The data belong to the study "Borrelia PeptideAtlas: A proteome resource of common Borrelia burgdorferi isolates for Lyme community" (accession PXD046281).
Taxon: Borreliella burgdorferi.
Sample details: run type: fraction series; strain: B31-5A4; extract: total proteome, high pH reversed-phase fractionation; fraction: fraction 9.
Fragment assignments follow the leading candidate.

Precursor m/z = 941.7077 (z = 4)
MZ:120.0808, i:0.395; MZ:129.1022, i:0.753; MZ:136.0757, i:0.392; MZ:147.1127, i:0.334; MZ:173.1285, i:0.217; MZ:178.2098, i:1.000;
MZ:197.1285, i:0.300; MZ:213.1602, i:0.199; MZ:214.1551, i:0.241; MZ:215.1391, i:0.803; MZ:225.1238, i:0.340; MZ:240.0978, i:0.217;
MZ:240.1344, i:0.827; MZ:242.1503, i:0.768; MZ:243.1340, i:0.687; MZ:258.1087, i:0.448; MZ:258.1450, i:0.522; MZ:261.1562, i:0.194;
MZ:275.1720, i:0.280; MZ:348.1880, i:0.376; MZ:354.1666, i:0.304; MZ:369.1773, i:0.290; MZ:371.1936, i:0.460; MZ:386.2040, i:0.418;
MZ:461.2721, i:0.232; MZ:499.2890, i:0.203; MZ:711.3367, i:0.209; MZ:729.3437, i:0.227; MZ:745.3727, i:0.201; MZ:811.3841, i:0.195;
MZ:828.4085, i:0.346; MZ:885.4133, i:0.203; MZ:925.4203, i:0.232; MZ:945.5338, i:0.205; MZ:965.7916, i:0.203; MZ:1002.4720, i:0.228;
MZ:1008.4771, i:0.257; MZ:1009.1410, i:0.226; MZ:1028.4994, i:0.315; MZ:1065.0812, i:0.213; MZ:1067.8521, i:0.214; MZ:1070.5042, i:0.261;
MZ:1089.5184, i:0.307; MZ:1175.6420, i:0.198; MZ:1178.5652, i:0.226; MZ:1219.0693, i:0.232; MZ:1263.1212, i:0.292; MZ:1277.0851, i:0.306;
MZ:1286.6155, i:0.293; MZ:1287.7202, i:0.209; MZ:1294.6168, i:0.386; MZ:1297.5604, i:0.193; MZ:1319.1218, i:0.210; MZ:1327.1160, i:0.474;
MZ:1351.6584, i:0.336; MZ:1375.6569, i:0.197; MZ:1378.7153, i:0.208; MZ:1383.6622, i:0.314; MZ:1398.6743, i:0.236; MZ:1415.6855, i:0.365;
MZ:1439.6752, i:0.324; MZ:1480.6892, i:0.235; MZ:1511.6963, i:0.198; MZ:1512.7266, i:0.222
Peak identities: none made
Potential peptides: unidentified
Measured neutral mass: 3762.802 Da